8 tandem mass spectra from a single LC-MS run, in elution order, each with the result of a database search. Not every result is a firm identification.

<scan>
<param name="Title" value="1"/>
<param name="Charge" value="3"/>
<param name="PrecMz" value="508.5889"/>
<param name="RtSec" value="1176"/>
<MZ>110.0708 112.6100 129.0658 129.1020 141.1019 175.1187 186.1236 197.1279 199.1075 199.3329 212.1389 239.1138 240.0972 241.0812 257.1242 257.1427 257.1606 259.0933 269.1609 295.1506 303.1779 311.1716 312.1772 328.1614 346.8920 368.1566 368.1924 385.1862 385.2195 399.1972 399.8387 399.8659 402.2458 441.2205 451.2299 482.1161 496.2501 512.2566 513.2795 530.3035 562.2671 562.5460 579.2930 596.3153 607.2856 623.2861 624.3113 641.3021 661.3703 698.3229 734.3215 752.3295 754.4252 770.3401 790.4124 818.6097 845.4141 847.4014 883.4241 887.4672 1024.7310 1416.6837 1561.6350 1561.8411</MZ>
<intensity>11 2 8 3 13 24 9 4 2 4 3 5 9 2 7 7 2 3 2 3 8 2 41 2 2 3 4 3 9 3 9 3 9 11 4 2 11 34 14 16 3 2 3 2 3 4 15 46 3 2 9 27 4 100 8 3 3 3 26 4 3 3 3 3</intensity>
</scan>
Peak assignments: y1 at 175.1187 | y2 at 312.1772 | y3 at 441.2205 | y4 at 512.2566 | y5 at 641.3021 | y6 at 770.3401 | y7 at 883.4241 | b1 at 186.1236 | b2 at 257.1606 | b3 at 385.2195 | b4 at 513.2795 | b4^2 at 257.1427 | b6 at 754.4252 | y2-NH3 at 295.1506 | y5-H2O at 623.2861 | y6-H2O at 752.3295 | b3-NH3 at 368.1924 | b4-NH3 at 496.2501 | b5-NH3 at 624.3113 | int EE-H2O at 241.0812 | int QQ at 257.1242 | int EE at 259.0933 | int AQQ at 328.1614 | H immonium at 110.0708
Shortlist:
#1 [Carbamidomethyl]-KAQQQIEEAEHR 75%

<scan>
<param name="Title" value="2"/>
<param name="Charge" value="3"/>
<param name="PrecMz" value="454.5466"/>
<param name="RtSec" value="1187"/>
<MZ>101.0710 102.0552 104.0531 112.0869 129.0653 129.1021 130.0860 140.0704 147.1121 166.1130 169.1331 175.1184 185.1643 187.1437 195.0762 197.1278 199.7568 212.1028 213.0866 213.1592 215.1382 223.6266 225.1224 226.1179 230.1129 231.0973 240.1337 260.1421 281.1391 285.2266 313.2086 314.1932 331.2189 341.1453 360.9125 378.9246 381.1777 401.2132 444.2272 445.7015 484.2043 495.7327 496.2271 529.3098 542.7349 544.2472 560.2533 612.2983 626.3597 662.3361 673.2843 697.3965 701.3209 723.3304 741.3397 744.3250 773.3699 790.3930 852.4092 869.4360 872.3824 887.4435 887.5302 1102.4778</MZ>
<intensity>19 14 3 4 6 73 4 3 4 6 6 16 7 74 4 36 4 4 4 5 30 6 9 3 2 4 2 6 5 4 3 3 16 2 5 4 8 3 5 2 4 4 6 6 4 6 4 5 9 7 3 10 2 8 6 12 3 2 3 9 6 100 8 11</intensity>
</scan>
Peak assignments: y1 at 175.1184 | y2 at 331.2189 | y2^2 at 166.1130 | y3^2 at 223.6266 | y4^2 at 281.1391 | y6^2 at 381.1777 | y7^2 at 445.7015 | y8^2 at 496.2271 | y9^2 at 560.2533 | y2-H2O at 313.2086 | y2-NH3 at 314.1932 | y4-NH3 at 544.2472 | y5-NH3 at 673.2843 | y6-NH3 at 744.3250 | y7-H2O at 872.3824 | y9-NH3 at 1102.4778 | b2-H2O at 225.1224 | a1 at 102.0552 | a2 at 215.1382 | Q immonium at 101.0710 | R-NH3 immonium at 112.0869
Shortlist:
#1 ELQTQ[Deamidated]AEDDRR 75%
#2 ELQ[Deamidated]TQAEDDRR 25%
These differ only in where the modification sits.

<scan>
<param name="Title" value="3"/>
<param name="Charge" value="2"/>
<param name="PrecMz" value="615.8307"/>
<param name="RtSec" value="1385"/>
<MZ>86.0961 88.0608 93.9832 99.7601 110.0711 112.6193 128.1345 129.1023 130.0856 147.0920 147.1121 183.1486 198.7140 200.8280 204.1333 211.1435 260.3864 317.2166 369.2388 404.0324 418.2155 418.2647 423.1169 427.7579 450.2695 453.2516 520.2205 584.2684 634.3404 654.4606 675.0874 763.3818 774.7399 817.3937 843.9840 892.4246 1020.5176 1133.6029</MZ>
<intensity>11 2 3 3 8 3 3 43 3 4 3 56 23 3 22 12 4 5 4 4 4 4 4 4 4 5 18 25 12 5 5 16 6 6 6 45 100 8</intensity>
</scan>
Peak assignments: y1 at 147.1121 | y2 at 204.1333 | y3 at 317.2166 | y4 at 418.2647 | y6 at 634.3404 | y7 at 763.3818 | y8 at 892.4246 | y9 at 1020.5176 | y10 at 1133.6029 | b2 at 211.1435 | y1-H2O at 129.1023 | y1-NH3 at 130.0856 | b4-H2O at 450.2695 | a2 at 183.1486 | L/I immonium at 86.0961
Shortlist:
#1 PIKEESETIGK 99%
Formula: C53H91N13O20; Calculated monoisotopic mass: 1229.6503 Da

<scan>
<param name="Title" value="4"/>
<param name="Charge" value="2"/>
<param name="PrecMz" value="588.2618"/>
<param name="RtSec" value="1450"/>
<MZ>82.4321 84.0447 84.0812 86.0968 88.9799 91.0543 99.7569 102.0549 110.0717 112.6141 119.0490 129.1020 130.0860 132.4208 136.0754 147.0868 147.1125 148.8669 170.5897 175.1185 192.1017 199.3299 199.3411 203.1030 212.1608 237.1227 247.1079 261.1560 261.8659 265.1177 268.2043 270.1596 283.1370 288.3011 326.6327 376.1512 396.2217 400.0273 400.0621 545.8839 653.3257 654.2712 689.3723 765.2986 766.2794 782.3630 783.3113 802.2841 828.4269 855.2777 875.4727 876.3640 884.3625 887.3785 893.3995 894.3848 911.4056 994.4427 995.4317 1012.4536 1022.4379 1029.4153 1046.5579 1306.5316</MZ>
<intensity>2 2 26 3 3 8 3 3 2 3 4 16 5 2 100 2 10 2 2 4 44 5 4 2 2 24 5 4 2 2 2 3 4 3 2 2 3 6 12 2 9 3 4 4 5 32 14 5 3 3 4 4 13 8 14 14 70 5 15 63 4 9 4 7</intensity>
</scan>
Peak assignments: y1 at 147.1125 | y2 at 261.1560 | y5 at 653.3257 | y6 at 782.3630 | y7 at 911.4056 | y8 at 1012.4536 | b2 at 265.1177 | b6 at 802.2841 | b8 at 1029.4153 | y1-H2O at 129.1020 | y1-NH3 at 130.0860 | y7-H2O at 893.3995 | y7-NH3 at 894.3848 | y8-H2O at 994.4427 | y8-NH3 at 995.4317 | b2-H2O at 247.1079 | b3-H2O at 376.1512 | a2 at 237.1227 | E-H2O immonium at 84.0447 | K-NH3 immonium at 84.0812 | L/I immonium at 86.0968 | E immonium at 102.0549 | Y immonium at 136.0754
Shortlist:
#1 YTEEEQLNK + a sodium ion in place of a proton (+21.982 Da) (site open) 90%

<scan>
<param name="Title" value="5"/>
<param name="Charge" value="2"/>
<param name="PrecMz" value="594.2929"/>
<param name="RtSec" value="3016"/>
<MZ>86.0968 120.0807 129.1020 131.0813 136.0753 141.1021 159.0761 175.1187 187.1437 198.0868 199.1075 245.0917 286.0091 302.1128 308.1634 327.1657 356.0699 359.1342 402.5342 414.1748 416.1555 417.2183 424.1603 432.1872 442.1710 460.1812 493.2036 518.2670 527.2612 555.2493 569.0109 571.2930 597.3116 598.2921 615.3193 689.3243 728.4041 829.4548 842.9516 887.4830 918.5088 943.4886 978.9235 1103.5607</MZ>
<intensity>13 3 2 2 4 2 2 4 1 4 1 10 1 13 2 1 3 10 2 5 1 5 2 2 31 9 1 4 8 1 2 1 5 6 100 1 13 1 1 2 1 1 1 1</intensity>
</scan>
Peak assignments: y1 at 175.1187 | y4 at 417.2183 | y5 at 518.2670 | y6 at 615.3193 | y6^2 at 308.1634 | y7 at 728.4041 | y8 at 829.4548 | y10 at 943.4886 | b2 at 245.0917 | b3 at 302.1128 | b4 at 359.1342 | b5 at 460.1812 | y6-H2O at 597.3116 | y6-NH3 at 598.2921 | b5-H2O at 442.1710 | b6-H2O at 555.2493 | a5 at 432.1872 | int GT-CO at 131.0813 | int GT at 159.0761 | int PT at 199.1075 | int PTGA at 327.1657 | L/I immonium at 86.0968 | F immonium at 120.0807
Shortlist:
#1 FN[Ammonia-loss]GGTLPTGANR 75%

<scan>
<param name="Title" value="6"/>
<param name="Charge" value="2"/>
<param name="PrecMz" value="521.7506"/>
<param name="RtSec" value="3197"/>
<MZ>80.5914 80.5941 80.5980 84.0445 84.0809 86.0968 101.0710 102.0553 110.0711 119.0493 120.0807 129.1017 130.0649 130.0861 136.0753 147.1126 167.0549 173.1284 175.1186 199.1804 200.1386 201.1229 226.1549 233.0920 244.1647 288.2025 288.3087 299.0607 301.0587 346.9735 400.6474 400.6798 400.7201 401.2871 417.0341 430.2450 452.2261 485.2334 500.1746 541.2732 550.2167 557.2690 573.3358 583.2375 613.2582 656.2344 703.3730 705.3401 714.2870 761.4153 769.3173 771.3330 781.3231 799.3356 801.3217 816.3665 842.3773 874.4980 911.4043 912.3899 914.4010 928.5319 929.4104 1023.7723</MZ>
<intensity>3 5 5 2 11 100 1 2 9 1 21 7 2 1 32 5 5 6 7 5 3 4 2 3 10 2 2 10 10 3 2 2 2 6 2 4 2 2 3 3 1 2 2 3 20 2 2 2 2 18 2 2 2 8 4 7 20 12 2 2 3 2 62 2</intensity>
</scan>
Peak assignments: y1 at 147.1126 | y2 at 244.1647 | y3 at 430.2450 | y6 at 842.3773 | y7 at 929.4104 | b2 at 201.1229 | b5 at 613.2582 | b6 at 799.3356 | y1-H2O at 129.1017 | y1-NH3 at 130.0861 | y2-H2O at 226.1549 | y7-H2O at 911.4043 | y7-NH3 at 912.3899 | b6-H2O at 781.3231 | a2 at 173.1284 | int SFQD[Cation:Na] at 500.1746 | Q-NH3 immonium at 84.0445 | K-NH3 immonium at 84.0809 | L/I immonium at 86.0968 | Q immonium at 101.0710 | F immonium at 120.0807
Shortlist:
#1 ISFQDWPK with a sodium ion in place of a proton (+21.982 Da); the site is not settled 90%

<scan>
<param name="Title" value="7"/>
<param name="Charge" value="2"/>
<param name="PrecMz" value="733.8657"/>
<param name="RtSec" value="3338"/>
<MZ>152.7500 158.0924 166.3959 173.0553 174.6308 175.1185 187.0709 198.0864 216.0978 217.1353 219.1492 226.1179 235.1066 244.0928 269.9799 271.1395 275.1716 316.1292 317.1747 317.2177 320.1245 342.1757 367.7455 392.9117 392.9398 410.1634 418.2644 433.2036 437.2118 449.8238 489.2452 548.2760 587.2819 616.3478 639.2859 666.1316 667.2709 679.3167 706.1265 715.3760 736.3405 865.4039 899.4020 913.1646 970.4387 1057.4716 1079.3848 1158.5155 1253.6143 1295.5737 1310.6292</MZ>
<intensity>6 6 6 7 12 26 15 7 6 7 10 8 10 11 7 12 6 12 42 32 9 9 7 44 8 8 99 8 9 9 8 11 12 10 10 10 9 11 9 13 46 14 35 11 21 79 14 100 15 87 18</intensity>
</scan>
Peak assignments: y2 at 275.1716 | y7 at 865.4039 | y7^2 at 433.2036 | y11 at 1253.6143 | y12 at 1310.6292 | b3 at 271.1395 | b4 at 342.1757 | b5 at 489.2452
Shortlist:
#1 [Carbamidomethyl]-VGGAFINEFAEQK 35%

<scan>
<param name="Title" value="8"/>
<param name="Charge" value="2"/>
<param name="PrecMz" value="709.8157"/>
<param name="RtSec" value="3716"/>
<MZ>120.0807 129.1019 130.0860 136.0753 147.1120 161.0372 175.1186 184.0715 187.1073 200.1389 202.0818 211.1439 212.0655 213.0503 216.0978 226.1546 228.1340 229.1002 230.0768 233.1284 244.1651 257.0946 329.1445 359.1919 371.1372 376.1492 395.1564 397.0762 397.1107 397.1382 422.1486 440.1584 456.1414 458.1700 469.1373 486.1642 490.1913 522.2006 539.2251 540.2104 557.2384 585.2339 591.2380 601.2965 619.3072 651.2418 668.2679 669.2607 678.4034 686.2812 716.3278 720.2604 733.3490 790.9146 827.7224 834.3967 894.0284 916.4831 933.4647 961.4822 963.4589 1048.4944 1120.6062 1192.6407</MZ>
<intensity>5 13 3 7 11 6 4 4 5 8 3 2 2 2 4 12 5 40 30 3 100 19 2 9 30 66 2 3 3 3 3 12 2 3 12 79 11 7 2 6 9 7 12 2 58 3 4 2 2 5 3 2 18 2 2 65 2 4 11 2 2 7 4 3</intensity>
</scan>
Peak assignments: y1 at 147.1120 | y2 at 244.1651 | y3 at 359.1919 | y5 at 619.3072 | y6 at 733.3490 | y7 at 834.3967 | y8 at 933.4647 | y9 at 1048.4944 | b2 at 257.0946 | b3 at 371.1372 | b4 at 486.1642 | b5 at 585.2339 | b6 at 686.2812 | y1-H2O at 129.1019 | y1-NH3 at 130.0860 | y2-H2O at 226.1546 | y5-H2O at 601.2965 | y6-NH3 at 716.3278 | b4-NH3 at 469.1373 | b6-H2O at 668.2679 | a2 at 229.1002 | a4 at 458.1700 | a5 at 557.2384 | int IN-CO at 200.1389 | int ND-CO at 202.0818 | int TN at 216.0978 | int IN at 228.1340 | int ND at 230.0768 | int NDV at 329.1445 | int PYD at 376.1492 | int NPYD at 490.1913 | Y immonium at 136.0753
Shortlist:
#1 C[Pyro-carbamidomethyl]INDVTNPYDPK 75%

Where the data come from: Sample organism: Schistosoma mansoni. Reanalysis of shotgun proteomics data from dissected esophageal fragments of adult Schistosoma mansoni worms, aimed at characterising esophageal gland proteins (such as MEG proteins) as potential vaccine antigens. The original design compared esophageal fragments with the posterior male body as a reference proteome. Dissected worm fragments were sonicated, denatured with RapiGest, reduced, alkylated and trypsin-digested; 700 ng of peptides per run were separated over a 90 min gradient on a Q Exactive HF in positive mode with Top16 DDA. Experimental condition: material: esophageal fragment of adult worm; time: adult, 45 days after mouse infection. The digest was prepared with trypsin. Run on Q Exactive HF.